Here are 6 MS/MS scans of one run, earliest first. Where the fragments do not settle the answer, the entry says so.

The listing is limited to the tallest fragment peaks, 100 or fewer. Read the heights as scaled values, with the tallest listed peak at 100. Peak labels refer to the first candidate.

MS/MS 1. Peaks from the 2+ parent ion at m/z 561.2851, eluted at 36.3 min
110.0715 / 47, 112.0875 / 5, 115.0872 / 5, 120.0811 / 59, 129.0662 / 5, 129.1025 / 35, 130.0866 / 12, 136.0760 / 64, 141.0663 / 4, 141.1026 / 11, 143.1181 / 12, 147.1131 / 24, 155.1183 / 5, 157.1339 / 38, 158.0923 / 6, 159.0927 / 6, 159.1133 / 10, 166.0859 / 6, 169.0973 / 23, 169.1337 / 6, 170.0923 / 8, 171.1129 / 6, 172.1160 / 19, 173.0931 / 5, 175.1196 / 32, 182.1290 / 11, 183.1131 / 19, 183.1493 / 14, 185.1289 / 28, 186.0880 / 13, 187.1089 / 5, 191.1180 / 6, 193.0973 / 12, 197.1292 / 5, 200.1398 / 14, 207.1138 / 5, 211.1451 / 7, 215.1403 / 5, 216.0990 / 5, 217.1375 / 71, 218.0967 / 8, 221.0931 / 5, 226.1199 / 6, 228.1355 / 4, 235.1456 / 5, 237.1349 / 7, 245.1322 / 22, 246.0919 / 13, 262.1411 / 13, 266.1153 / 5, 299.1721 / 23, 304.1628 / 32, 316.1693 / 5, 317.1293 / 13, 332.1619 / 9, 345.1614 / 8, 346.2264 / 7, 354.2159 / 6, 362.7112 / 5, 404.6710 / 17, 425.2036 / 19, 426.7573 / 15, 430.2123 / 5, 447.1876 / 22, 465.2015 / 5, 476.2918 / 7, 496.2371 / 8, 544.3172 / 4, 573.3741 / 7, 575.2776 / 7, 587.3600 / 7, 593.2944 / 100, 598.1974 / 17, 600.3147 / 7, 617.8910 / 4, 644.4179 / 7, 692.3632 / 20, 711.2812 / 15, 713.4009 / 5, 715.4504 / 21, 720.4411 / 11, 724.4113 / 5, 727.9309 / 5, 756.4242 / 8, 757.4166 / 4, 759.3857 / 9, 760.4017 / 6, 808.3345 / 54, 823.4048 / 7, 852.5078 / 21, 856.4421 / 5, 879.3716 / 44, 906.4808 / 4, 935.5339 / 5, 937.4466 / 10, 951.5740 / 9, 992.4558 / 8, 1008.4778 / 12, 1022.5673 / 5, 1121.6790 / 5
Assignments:
mz,ion
147.1131,y1 +K
262.1411,y2 +D
425.2036,y3 +Y
496.2371,y4 +A
593.2944,y5 +P
692.3632,y6 +V
823.4048,y7 +M
937.4466,y8 +N
1008.4778,y9 +A
185.1289,b2 +IA
299.1721,b3 +N
430.2123,b4 +M
129.1025,y1-18
130.0866,y1-17
575.2776,y5-18
157.1339,a2
317.1293,internal ANM
332.1619,internal PAY
345.1614,internal NMV
447.1876,internal PAYD
136.0760,Imm-Y
Leading candidate: IANMVPAYDK - firm
Intensity explained: 33% | Bond coverage: 9 of 9 | Measured neutral mass: 1120.556 Da

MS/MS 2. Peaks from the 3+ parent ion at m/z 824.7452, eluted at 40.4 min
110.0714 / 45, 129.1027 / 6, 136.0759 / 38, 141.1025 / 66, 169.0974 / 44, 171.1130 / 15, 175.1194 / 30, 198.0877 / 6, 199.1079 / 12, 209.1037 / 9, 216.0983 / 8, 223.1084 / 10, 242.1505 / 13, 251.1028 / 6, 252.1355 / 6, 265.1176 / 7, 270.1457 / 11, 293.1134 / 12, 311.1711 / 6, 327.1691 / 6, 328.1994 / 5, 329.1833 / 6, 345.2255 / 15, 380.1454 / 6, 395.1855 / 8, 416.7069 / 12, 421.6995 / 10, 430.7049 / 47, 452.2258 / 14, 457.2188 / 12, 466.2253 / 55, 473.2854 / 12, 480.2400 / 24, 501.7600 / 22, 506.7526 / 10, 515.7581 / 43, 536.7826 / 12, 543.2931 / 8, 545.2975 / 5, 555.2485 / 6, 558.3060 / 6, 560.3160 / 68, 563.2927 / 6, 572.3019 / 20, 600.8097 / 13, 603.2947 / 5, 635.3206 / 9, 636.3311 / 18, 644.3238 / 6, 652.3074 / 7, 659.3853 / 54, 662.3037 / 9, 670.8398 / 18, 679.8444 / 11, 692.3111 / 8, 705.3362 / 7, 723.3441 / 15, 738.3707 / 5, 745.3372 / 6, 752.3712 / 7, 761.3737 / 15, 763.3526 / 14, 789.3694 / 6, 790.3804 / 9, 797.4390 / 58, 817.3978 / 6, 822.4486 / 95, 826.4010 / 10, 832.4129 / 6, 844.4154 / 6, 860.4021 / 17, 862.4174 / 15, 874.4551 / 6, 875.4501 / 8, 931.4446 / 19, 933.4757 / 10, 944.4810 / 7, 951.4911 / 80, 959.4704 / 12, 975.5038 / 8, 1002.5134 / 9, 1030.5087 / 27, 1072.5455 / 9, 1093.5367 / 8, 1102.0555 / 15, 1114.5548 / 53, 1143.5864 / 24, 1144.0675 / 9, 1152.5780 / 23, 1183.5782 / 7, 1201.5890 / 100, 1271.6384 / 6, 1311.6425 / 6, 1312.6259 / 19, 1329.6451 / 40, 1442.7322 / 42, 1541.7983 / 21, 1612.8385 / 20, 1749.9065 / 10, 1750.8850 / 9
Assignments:
mz,ion
175.1194,y1 +R
345.2255,y3 +GL
473.2854,y4 +Q
560.3160,y5 +S
659.3853,y6 +V
822.4486,y7 +Y
951.4911,y8 +E
1114.5548,y9 +Y
1201.5890,y10 +S
1329.6451,y11 +Q
1442.7322,y12 +L
1541.7983,y13 +V
1612.8385,y14 +A
1749.9065,y15 +H
875.4501,y15^2
1102.0555,y20^2
1152.5780,y21^2 +T
169.0974,b2 +AP
270.1457,b3 +T
327.1691,b4 +G
723.3441,b8
860.4021,b9 +H
430.7049,b9^2
931.4446,b10 +A
466.2253,b10^2
1030.5087,b11 +V
515.7581,b11^2
1143.5864,b12 +L
572.3019,b12^2
636.3311,b13^2 +Q
679.8444,b14^2 +S
761.3737,b15^2 +Y
328.1994,y3-17
543.2931,y5-17
933.4757,y8-18
1183.5782,y10-18
1311.6425,y11-18
1312.6259,y11-17
1093.5367,y20-17^2
1144.0675,y21-17^2
252.1355,b3-18
705.3362,b8-18
421.6995,b9-18^2
457.2188,b10-18^2
506.7526,b11-18^2
563.2927,b12-18^2
670.8398,b14-18^2
752.3712,b15-18^2
141.1025,a2
242.1505,a3
832.4129,a9
1002.5134,a11
171.1130,internal AV
198.0877,internal QS-18
199.1079,internal PT
209.1037,internal HA
216.0983,internal QS
223.1084,internal SY-28
251.1028,internal SY
265.1176,internal YE-28
293.1134,internal YE
311.1711,internal LQS-18
329.1833,internal LQS
380.1454,internal SYE
555.2485,internal YEYV
110.0714,Imm-H
136.0759,Imm-Y
Leading candidate: APTGTGTHHAVLQSYEYVSQGLR - firm
Intensity explained: 81% | Bond coverage: 17 of 22 | Measured neutral mass: 2471.214 Da

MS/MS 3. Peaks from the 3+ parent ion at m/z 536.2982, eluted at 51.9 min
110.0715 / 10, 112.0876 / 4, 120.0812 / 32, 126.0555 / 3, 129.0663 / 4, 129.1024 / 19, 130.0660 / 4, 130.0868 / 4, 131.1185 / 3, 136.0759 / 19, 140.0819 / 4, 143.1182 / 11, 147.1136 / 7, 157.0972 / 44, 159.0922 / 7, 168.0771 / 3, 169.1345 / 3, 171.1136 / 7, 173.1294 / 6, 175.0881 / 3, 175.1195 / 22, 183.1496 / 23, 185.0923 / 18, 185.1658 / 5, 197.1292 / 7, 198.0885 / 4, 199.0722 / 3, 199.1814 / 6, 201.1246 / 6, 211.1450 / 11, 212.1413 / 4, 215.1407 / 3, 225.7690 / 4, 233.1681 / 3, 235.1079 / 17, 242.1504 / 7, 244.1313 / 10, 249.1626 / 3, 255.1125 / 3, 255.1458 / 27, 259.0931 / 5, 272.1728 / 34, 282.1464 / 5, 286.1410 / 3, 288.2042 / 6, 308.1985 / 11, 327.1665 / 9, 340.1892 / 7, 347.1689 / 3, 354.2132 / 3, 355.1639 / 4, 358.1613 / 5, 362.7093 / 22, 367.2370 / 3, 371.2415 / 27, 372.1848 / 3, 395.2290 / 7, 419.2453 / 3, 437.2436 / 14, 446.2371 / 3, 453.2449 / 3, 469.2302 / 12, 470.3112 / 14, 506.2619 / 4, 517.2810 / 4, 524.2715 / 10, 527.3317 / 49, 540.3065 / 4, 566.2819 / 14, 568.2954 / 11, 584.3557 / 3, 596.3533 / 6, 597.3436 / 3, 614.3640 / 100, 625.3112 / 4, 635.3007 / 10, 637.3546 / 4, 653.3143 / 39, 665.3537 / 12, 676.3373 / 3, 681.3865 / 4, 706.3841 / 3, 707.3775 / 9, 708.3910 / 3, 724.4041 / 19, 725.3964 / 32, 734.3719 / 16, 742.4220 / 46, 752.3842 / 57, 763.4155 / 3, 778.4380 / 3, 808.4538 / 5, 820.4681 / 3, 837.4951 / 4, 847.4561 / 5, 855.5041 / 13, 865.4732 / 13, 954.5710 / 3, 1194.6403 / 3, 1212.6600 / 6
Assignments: no assignments
Leading candidate: no peptide assigned
Measured neutral mass: 1605.873 Da

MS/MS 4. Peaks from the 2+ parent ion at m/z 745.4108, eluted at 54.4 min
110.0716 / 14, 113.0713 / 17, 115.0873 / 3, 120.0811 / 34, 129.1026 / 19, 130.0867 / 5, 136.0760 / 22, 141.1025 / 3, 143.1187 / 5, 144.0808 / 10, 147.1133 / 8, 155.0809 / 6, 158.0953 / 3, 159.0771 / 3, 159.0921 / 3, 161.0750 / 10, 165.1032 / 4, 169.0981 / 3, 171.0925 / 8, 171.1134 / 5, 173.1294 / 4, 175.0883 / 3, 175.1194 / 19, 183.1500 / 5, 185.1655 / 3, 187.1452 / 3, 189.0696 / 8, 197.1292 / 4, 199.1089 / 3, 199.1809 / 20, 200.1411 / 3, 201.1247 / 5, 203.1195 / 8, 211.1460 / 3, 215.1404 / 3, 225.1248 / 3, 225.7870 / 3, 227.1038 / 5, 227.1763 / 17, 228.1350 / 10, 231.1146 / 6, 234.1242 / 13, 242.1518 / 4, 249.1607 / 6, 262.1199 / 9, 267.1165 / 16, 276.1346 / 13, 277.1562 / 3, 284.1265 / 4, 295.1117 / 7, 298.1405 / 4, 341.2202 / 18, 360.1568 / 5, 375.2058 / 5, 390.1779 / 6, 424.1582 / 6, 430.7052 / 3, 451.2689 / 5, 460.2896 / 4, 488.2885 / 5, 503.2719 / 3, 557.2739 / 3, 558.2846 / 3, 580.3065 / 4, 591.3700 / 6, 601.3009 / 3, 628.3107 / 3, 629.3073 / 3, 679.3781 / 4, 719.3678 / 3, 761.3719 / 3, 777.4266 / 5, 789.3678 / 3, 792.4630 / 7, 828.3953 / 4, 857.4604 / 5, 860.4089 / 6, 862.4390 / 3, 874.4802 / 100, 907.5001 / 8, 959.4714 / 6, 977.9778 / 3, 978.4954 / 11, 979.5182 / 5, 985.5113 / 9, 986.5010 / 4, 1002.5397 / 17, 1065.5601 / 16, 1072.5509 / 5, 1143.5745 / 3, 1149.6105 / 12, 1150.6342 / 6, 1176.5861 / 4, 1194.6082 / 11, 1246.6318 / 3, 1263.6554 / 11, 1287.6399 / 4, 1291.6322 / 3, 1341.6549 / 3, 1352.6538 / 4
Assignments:
mz,ion
175.1194,y1 +R
777.4266,y7
874.4802,y8 +P
1002.5397,y9 +Q
1149.6105,y10 +F
1263.6554,y11 +N
227.1763,b2 +IL
341.2202,b3 +N
488.2885,b4 +F
158.0953,y1-17
857.4604,y8-17
985.5113,y9-17
1246.6318,y11-17
199.1809,a2
284.1265,internal PGE
375.2058,internal LNF
390.1779,internal NFQ
601.3009,internal PGEAFV
120.0811,Imm-F
Leading candidate: ILNFQPGEAFVVR - firm
Intensity explained: 38% | Bond coverage: 6 of 12 | Measured neutral mass: 1488.807 Da

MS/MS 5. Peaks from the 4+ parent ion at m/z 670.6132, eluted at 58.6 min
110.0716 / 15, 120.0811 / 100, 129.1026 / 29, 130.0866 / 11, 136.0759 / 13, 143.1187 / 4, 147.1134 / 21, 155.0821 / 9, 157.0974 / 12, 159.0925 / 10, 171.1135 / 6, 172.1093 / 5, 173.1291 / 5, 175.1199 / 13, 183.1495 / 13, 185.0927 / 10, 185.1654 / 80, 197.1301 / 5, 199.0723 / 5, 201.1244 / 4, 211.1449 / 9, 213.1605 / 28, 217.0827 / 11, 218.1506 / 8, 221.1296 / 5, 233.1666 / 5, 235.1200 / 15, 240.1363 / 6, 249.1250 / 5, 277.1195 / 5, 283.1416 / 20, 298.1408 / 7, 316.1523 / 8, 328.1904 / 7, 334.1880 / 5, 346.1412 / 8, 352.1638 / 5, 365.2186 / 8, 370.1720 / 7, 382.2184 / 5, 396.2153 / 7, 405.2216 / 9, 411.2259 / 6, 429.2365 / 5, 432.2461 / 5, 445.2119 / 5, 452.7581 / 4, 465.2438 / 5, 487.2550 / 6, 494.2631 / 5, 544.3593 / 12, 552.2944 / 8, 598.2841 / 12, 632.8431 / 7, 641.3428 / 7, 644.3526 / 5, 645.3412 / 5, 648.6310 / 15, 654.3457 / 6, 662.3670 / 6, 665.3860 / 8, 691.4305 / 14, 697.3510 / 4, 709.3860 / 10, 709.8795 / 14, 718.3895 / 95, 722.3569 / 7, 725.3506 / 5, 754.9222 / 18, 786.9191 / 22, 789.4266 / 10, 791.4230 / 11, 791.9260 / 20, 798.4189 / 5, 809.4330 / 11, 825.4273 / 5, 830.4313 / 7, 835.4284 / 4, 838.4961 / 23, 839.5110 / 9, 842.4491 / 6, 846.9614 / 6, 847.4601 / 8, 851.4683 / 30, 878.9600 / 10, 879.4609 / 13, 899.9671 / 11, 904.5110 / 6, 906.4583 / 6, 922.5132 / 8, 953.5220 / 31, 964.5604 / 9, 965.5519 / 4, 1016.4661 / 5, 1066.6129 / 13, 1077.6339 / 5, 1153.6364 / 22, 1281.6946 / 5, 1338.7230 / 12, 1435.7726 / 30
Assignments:
mz,ion
147.1134,y1 +K
218.1506,y2 +A
365.2186,y3 +F
494.2631,y4 +E
851.4683,y7 +PLF
964.5604,y8 +I
1077.6339,y9 +I
709.8795,y12^2 +M[+15.9949]GH
786.9191,y14^2 +PG
830.4313,y15^2 +S
878.9600,y16^2 +P
662.3670,b6
809.4330,b7 +F
405.2216,b7^2
922.5132,b8 +L
129.1026,y1-18
130.0866,y1-17
201.1244,y2-17
754.9222,y14-64^2
846.9614,y16-64^2
240.1363,b2-18
644.3526,b6-18
645.3412,b6-17
791.4230,b7-18
396.2153,b7-18^2
904.5110,b8-18
452.7581,b8-18^2
334.1880,internal PHV
487.2550,internal PLFE
552.2944,internal PHVAF
110.0716,Imm-H
120.0811,Imm-F
847.4601,y16-64^2 M+1
879.4609,y16^2 M+1
Leading candidate: EKPHVAFLPSPGM[+15.9949]GHIIPLFEFAK selected as M+1 - fair / EKPHVAFLPSP[+15.9949]GMGHIIPLFEFAK selected as M+1 - speculative
Measured neutral mass: 2678.424 Da (M+1 peak)

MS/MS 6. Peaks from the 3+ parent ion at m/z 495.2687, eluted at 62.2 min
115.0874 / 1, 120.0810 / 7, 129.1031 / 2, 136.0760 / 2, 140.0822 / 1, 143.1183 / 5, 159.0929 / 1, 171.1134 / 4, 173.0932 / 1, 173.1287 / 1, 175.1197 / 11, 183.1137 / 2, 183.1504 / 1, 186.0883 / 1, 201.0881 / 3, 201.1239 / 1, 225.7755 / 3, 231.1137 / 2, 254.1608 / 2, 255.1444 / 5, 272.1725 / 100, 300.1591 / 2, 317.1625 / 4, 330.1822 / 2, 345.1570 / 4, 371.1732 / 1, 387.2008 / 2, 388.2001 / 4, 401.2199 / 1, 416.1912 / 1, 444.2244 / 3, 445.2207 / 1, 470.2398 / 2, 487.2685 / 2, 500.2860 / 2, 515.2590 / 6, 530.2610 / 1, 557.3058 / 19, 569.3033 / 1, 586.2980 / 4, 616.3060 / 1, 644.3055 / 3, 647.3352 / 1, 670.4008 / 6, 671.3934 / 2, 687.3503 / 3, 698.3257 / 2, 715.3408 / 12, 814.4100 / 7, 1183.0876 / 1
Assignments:
mz,ion
175.1197,y1 +R
272.1725,y2 +P
387.2008,y3 +D
500.2860,y4 +L
557.3058,y5 +G
670.4008,y6 +L
186.0883,b2 +AN
416.1912,b4 +T[-18.0106]F
515.2590,b5 +V
586.2980,b6 +A
715.3408,b7 +E
814.4100,b8 +V
254.1608,y2-18
255.1444,y2-17
698.3257,b7-17
388.2001,a4
487.2685,a5
687.3503,a7
143.1183,internal VA-28
171.1134,internal VA
173.0932,internal AE-28
201.0881,internal AE
231.1137,internal T[-18.0106]F
300.1591,internal VAE
330.1822,internal T[-18.0106]FV
345.1570,internal NT[-18.0106]F
401.2199,internal T[-18.0106]FVA
444.2244,internal NT[-18.0106]FV
120.0810,Imm-F
Leading candidate: ANT[-18.0106]FVAEVLGLDPR - fair
Measured neutral mass: 1482.784 Da

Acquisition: Cleaved with trypsin. Fragmentation was carried out by HCD.